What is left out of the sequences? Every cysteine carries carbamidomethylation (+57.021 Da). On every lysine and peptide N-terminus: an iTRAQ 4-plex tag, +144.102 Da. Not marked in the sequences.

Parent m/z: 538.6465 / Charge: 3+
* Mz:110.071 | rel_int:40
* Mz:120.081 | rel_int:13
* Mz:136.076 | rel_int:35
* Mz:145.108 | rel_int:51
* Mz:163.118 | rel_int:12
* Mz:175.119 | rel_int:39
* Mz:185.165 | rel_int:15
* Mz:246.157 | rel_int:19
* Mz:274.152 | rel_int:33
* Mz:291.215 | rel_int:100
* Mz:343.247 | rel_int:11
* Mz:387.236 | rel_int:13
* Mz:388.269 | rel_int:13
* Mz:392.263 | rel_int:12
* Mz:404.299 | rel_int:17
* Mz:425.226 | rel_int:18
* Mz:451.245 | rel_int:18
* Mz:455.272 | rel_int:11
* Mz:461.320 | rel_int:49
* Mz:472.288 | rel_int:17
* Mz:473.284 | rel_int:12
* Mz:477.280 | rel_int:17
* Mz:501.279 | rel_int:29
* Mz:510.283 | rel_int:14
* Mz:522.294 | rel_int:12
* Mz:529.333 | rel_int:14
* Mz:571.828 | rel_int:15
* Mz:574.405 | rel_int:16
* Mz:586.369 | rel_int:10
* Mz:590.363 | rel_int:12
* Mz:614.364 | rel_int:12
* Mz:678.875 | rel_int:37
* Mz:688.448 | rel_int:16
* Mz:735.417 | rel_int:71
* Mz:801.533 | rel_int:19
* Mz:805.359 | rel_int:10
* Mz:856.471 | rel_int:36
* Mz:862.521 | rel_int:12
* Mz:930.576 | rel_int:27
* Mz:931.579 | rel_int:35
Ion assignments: 175.12: y(1), 472.29: y(4), 856.47: y(8), 678.88: y(13)++, 522.29: b(9)++, 571.83: b(10)++, 145.11: tag ion
Peptide call: LGSSIRPGMVPISR
Match probability: 90%
Elemental formula: C67[13C]3H124N21[15N]O19S | Precursor mass error: -1.7 ppm | Share of listed intensity explained: 22% | From protein: Kinesin-like protein KIF9 (Kif9, Q9WV04) | Protein positions: 722-735 | Species: Mus musculus | Neutral mass: 1612.918 Da | Residues whose order the peaks leave open: G2-R6, P7-M9, P11-S13

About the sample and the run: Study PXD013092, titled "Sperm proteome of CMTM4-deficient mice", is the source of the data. The sample originates from Mus musculus. Recorded for this sample: material: sperm; itraq mix: Cmtm4 knockout and wild type. The peptides come from proteins digested with trypsin. These spectra were measured on Q Exactive.